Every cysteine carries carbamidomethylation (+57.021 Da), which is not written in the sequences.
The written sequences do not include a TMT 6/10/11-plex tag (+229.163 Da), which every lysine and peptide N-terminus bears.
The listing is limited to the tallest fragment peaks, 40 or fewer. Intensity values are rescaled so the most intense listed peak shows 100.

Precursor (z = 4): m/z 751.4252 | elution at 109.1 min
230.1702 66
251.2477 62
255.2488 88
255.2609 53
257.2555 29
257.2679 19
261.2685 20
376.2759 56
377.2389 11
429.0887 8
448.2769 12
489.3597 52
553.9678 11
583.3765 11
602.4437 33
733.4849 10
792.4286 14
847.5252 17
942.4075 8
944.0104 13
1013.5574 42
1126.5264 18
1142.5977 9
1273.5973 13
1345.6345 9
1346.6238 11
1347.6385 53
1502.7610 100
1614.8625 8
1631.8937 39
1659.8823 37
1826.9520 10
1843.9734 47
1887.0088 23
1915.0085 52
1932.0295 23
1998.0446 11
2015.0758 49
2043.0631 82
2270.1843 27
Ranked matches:
#1 RLTPSNDECKPSAQLNMLIK - 99%
Calculated monoisotopic mass: 3001.6661 Da | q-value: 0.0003 | From protein: protein-glutamine gamma-glutamyltransferase (A0A3Q2CZ39) | Protein's organism: Cyprinodon variegatus | Order not shown by the fragments: R1-D7, C9-K10, P11-S12
Fragment ions:
230.1702 66 intact tag
251.2477 62 ?
255.2488 88 ?
255.2609 53 ?
257.2555 29 ?
257.2679 19 ?
261.2685 20 ?
376.2759 56 y1
377.2389 11 ?
429.0887 8 ?
448.2769 12 ?
489.3597 52 y2
553.9678 11 b10+++
583.3765 11 b3-NH3
602.4437 33 y3
733.4849 10 y4
792.4286 14 ?
847.5252 17 y5
942.4075 8 ?
944.0104 13 ?
1013.5574 42 b7
1126.5264 18 ?
1142.5977 9 b8
1273.5973 13 ?
1345.6345 9 ?
1346.6238 11 ?
1347.6385 53 ?
1502.7610 100 ?
1614.8625 8 ?
1631.8937 39 a10
1659.8823 37 b10
1826.9520 10 b12-NH3
1843.9734 47 b12
1887.0088 23 a13
1915.0085 52 b13
1932.0295 23 ?
1998.0446 11 ?
2015.0758 49 a14
2043.0631 82 b14
2270.1843 27 b16

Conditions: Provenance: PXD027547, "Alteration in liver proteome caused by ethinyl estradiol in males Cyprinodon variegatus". The biological material was derived from Cyprinodon variegatus. The sample: run type: fraction series; material: liver; sex: male; TMT mix: 5 ethinyl estradiol 100 ng/L pools and 5 solvent control (DMSO) pools; time: 7 days exposure. Protein digestion was performed with trypsin. Instrument for these spectra: LTQ Orbitrap Elite.